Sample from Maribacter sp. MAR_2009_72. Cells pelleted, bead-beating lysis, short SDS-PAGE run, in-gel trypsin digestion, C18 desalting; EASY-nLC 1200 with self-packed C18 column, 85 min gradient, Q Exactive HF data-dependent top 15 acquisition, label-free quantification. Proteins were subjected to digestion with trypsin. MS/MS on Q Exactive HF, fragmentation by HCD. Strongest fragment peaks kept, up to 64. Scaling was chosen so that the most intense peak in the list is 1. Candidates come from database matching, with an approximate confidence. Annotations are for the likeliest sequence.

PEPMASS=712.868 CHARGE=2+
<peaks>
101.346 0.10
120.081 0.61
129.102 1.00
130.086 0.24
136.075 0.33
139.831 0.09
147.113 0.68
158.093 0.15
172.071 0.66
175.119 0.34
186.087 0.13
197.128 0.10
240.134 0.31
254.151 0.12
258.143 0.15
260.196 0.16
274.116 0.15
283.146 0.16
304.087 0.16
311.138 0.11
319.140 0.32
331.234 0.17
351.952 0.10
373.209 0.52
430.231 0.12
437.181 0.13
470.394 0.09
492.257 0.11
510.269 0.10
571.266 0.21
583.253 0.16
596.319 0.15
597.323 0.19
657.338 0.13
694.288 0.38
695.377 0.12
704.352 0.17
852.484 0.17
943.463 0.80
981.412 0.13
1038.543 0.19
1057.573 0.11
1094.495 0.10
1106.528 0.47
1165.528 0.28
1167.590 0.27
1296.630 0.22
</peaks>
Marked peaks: 147.113 [y1]; 260.196 [y2]; 331.234 [y3]; 852.484 [y8]; 1038.543 [y10]; 1167.590 [y11]; 1296.630 [y12]; 258.143 [b2]; 981.412 [b9]; 1094.495 [b10]; 1165.528 [b11]; 129.102 [y1-18]; 130.086 [y1-17]; 240.134 [b2-18]; 704.352 [p-17^2]; 136.075 [imm(Y)]
Peptide call: KEEGEGTSYLAIK 99%
Elemental formula: C62H101N15O23
Calculated mass: 1423.7195 Da
Explained intensity: 39%
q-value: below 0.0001
Protein match: Beta-ketoacyl-[acyl-carrier-protein] synthase III (fabH, A0A1H4KR54)